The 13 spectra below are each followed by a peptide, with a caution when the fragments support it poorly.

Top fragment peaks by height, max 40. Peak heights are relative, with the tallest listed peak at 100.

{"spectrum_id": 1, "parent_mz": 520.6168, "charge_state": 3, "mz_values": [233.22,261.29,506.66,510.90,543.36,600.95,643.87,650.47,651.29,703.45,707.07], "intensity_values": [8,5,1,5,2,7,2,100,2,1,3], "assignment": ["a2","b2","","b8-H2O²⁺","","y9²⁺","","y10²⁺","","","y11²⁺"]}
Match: FIVDRPFYYALR, probability 90%
PTMs: none; Elemental formula: C77H110N18O17; Share of listed intensity explained: 94%; Cleavages seen: 3 of 11

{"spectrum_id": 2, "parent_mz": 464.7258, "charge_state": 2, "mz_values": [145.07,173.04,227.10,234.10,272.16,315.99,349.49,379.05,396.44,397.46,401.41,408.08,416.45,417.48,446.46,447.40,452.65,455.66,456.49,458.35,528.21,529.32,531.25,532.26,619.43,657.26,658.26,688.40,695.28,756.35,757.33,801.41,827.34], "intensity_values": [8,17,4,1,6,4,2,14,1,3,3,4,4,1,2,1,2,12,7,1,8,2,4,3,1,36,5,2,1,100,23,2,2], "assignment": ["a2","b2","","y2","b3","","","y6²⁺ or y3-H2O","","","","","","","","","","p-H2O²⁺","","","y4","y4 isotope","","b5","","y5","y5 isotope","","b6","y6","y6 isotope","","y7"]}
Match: TAVEMYSK, probability 99%
PTMs: none; Elemental formula: C40H65N9O14S; Share of listed intensity explained: 84%; Cleavages seen: 6 of 7

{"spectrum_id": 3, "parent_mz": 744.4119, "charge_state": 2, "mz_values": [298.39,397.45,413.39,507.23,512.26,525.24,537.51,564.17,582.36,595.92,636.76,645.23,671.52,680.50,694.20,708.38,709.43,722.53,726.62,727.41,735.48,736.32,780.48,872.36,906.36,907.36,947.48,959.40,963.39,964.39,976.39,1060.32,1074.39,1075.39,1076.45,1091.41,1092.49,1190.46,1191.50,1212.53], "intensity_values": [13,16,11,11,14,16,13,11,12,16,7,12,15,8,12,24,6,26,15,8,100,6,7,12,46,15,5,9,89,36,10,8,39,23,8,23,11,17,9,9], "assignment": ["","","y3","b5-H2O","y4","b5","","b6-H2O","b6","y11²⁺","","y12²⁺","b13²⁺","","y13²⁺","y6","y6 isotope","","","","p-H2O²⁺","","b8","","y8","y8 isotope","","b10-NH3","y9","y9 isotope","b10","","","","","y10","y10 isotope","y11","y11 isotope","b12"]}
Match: TPVVQGPTPVVHEK, probability 99%
PTMs: none; Elemental formula: C67H110N18O20; Share of listed intensity explained: 73%; Cleavages seen: 11 of 13

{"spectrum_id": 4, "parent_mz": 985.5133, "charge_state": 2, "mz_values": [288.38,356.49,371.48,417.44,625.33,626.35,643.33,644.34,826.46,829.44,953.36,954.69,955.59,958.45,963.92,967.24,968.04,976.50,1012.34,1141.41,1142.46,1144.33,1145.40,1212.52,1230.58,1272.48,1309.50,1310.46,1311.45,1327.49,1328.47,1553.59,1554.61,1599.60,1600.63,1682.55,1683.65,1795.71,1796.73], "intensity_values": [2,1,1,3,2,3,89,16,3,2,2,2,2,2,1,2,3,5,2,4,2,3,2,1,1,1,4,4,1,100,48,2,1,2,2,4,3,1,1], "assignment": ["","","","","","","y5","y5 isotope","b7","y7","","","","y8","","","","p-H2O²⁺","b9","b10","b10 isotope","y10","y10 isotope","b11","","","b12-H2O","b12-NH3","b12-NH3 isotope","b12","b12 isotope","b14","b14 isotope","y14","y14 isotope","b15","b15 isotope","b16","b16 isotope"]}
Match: VRDILTKGEEADPEEIR, probability 99%
PTMs: none; Elemental formula: C83H140N24O31; Share of listed intensity explained: 92%; Cleavages seen: 9 of 16

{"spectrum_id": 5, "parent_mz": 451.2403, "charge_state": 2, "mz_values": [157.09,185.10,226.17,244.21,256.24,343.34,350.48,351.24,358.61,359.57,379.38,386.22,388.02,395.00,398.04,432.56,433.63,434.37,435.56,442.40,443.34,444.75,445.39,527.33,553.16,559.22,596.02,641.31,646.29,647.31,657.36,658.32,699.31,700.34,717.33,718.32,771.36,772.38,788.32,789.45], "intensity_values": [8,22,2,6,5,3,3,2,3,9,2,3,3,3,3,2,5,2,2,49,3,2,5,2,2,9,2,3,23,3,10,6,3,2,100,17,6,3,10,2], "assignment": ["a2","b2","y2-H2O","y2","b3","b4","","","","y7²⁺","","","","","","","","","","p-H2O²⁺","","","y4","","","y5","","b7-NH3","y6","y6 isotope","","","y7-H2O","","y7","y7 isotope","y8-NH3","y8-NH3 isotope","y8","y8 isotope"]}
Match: LAASNSNPK, probability 99%
PTMs: none; Elemental formula: C37H64N12O14; Share of listed intensity explained: 83%; Cleavages seen: 6 of 8

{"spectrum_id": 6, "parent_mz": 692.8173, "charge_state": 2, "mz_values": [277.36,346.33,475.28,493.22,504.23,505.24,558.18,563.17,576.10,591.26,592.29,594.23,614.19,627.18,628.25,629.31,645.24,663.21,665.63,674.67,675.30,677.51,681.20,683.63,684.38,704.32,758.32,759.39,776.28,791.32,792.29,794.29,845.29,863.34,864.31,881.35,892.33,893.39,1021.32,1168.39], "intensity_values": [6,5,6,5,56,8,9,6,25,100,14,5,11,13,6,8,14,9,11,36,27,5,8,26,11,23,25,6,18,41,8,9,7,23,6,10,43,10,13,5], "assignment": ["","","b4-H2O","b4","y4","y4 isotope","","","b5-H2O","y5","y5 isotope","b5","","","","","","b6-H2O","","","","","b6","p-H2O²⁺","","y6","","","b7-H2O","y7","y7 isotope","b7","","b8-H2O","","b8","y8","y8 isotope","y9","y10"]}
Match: ESFETSISPEMK, probability 99%
PTMs: none; Elemental formula: C59H93N13O23S; Share of listed intensity explained: 69%; Cleavages seen: 7 of 11

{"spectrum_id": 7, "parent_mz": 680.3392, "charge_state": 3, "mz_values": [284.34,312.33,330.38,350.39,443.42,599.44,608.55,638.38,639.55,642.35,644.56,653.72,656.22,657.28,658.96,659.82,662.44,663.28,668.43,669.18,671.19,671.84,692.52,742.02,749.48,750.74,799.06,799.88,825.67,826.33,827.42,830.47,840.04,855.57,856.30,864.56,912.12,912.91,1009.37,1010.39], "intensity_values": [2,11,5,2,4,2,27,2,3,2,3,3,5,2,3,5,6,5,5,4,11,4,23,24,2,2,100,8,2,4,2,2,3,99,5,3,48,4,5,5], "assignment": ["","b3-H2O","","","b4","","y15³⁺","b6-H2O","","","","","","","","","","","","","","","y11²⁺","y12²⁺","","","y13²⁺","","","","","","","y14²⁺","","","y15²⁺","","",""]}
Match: DTLLNVPLYEYYAHAEK, probability 90%
PTMs: none; Elemental formula: C95H139N21O29; Share of listed intensity explained: 74%; Cleavages seen: 5 of 16

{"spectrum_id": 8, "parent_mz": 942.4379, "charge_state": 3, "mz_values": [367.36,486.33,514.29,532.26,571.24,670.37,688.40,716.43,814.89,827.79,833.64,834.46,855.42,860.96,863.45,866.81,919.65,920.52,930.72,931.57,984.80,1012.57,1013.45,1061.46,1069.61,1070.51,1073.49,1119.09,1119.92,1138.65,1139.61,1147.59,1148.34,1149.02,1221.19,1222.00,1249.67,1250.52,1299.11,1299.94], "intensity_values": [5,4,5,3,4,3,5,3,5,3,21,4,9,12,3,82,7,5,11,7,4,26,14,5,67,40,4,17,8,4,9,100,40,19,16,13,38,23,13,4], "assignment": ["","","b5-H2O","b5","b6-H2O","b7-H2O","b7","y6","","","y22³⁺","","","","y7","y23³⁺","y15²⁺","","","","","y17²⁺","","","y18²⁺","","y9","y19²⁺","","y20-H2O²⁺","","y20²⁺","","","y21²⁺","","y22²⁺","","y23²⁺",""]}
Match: EVVGFGVNGEEC[Methylthio]YADHPIFPYPAIR, probability 90%
PTMs: methylthio (MMTS) blocking on C12; Elemental formula: C129H185N31O37S2; Share of listed intensity explained: 64%; Cleavages seen: 11 of 24

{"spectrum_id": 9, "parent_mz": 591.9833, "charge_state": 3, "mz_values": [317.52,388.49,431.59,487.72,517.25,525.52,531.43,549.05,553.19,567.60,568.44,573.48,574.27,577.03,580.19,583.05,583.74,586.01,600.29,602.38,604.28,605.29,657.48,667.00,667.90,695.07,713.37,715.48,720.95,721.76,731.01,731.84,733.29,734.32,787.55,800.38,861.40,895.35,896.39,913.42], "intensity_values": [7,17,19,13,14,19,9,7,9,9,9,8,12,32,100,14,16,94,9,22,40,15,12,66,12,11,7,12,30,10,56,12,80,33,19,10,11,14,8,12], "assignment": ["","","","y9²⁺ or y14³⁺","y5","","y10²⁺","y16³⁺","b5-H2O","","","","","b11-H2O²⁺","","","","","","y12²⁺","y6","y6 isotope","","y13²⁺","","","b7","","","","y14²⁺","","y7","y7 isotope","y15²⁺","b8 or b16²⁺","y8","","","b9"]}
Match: EAIKEAASLKESEAAAR, probability 99%
PTMs: none; Elemental formula: C74H128N22O28; Share of listed intensity explained: 50%; Cleavages seen: 10 of 16

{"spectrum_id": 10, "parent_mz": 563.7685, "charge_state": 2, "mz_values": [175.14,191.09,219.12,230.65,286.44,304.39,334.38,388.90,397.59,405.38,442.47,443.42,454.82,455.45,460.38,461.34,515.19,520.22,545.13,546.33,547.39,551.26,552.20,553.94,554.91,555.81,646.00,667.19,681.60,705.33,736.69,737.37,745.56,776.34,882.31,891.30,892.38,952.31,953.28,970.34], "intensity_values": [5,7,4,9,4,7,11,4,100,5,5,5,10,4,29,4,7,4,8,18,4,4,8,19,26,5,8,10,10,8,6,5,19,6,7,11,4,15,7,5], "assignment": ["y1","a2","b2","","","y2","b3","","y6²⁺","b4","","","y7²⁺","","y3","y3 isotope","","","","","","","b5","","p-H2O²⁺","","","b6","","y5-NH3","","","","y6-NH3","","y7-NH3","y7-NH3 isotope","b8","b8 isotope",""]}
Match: AFDAFDRER, probability 99%
PTMs: none; Elemental formula: C49H71N15O16; Share of listed intensity explained: 64%; Cleavages seen: 7 of 8

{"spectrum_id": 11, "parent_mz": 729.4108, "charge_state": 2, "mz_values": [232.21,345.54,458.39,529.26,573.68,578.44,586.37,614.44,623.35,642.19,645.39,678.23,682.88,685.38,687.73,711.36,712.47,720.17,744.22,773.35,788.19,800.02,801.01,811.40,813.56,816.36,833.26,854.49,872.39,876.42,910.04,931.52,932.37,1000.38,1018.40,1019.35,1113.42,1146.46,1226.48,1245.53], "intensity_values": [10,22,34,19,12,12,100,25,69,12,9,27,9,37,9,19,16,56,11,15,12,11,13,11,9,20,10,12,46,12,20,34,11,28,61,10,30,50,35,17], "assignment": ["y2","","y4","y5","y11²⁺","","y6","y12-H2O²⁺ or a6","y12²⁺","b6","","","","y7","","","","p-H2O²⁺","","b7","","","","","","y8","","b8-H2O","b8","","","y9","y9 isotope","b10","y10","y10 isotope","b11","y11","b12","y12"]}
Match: VLVQSDMVGAIIGR, probability 99%
PTMs: none; Elemental formula: C63H112N18O19S; Share of listed intensity explained: 76%; Cleavages seen: 11 of 13

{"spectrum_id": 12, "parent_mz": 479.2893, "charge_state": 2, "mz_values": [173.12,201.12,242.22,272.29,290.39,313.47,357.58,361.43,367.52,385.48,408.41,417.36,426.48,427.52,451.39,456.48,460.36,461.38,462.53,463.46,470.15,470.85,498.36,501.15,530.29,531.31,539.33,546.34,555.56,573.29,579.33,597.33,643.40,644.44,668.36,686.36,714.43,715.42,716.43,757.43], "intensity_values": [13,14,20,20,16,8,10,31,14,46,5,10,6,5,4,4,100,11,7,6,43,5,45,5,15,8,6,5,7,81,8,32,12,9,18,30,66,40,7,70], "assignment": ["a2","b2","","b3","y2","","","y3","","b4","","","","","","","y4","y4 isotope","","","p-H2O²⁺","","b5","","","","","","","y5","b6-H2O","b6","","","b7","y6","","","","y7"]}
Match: SLALIVADR, probability 99%
PTMs: none; Elemental formula: C42H76N12O13; Share of listed intensity explained: 67%; Cleavages seen: 6 of 8

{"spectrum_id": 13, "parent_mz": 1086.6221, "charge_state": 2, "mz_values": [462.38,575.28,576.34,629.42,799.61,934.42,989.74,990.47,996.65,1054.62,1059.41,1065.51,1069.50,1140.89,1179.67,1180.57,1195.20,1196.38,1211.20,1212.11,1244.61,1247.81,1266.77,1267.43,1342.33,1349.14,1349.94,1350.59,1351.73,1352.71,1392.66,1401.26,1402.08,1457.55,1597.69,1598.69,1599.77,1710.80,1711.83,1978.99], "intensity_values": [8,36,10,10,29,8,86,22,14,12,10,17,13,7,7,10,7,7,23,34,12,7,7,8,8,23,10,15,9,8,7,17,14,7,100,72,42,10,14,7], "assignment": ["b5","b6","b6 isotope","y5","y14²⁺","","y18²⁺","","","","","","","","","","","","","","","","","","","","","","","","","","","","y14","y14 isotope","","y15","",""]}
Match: GHPGIIPPNATLIFDVELLR, probability 60% or other, probability 40%

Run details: The sample is from Bemisia tabaci. Whole-body proteomes of nine laboratory-reared whitefly populations from two cryptic species (MEAM1 and MED) differing in their ability to transmit Tomato yellow leaf curl virus were compared. The aim was to find insect and bacterial symbiont proteins associated with efficient virus transmission, with three biological and three technical replicates per population. Sample conditions: material: whole adult insects; medium: cotton seedlings. Protein digestion was performed with trypsin. The spectra were recorded on LTQ Orbitrap Velos. Expect fragment mass errors of up to 0.5 m/z.